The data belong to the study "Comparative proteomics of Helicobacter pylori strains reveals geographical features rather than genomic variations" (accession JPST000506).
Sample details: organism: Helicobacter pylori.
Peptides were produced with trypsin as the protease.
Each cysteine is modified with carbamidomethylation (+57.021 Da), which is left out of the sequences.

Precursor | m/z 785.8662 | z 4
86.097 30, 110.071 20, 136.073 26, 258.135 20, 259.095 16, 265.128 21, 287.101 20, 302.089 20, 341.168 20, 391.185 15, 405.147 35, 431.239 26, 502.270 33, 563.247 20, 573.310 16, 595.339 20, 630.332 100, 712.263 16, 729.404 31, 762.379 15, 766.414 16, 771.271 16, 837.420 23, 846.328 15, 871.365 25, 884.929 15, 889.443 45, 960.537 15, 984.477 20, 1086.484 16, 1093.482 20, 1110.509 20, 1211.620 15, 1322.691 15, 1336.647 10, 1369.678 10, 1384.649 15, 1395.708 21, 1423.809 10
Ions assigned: L/I immonium 86.097 | H immonium 110.071 | Y immonium 136.073 | b3 287.101 | y5 431.239 | y6 502.270 | b5 563.247 | y7 573.310 | y8 630.332 | y9 729.404 | b8-H2O 846.328 | y10 889.443 | b10-NH3 1093.482 | b10 1110.509 | y15 1336.647
Best candidate: DNGYIDGEFVLVESEHAAM(+15.99)SACVGAAAAGGR
Confidence: good, 90%
Molecular formula: C131H202N38O48S2 | Calculated mass: 3139.3975 Da | Error: +12.1 ppm | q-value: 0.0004 | Residues whose order the peaks leave open: D1-G3, Y4-I5, D6-V10, L11-H16, A17-A21, A27-R31